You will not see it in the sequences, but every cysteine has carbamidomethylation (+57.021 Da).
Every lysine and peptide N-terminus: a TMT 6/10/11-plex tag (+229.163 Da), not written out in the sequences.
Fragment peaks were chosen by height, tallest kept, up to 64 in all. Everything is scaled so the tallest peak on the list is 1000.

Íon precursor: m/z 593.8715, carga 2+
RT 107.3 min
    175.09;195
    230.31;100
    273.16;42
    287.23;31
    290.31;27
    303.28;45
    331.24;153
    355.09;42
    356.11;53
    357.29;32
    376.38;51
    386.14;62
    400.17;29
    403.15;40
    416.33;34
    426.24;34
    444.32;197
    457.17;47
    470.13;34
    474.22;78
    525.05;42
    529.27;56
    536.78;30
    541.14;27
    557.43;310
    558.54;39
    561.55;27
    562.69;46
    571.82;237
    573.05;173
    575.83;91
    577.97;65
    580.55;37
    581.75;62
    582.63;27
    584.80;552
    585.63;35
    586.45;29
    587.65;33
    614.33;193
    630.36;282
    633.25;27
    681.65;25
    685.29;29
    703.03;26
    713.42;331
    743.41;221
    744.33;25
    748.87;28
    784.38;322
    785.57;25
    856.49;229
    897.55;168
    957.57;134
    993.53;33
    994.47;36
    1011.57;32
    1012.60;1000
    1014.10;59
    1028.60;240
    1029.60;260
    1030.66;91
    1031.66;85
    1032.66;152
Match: TLLGVALDR
Confidence: 0.99
Alternatives: none close
Modifications: only the fixed ones; Theoretical neutral mass: 1185.7284 Da; Precursor error: +0.0 ppm; Share of listed intensity explained: 65%; Cleavages seen: 8 of 8; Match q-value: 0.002; Precursor neutral mass: 1185.728 Da; Specificity: one end was not made by the enzyme; Residues the ladder does not order: none
Fragment assignments: b8 = 1012.60 | p-H2O++ = 584.80 | b5 = 713.42 | b6 = 784.38 | b3 = 557.43 | y6 = 630.36 | y8 = 856.49 | y7 = 743.41 | b2 = 444.32 | y1 = 175.09 | b4 = 614.33 | b7 = 897.55 | b1 = 331.24 | y4 = 474.22 | y3-NH3 = 386.14 | a3 = 529.27 | y4-NH3 = 457.17 | a1 = 303.28 | y2-NH3 = 273.16 | y3 = 403.15 | b3 isotope = 558.54 | a2 = 416.33 | b2-H2O = 426.24 | y5++ = 287.23 | b6 isotope = 785.57 | y7 isotope = 744.33

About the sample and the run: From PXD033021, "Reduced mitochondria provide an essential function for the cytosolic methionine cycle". The specimen is from Paratrimastix pyriformis. The sample: material: cells; tmt channels: differential centrifugation subcellular fractions (LOPIT). The proteins had been digested by trypsin. Mass spectrometer: Orbitrap Fusion. Fragmentation method: CID. Fragment tolerance: 0.5 m/z.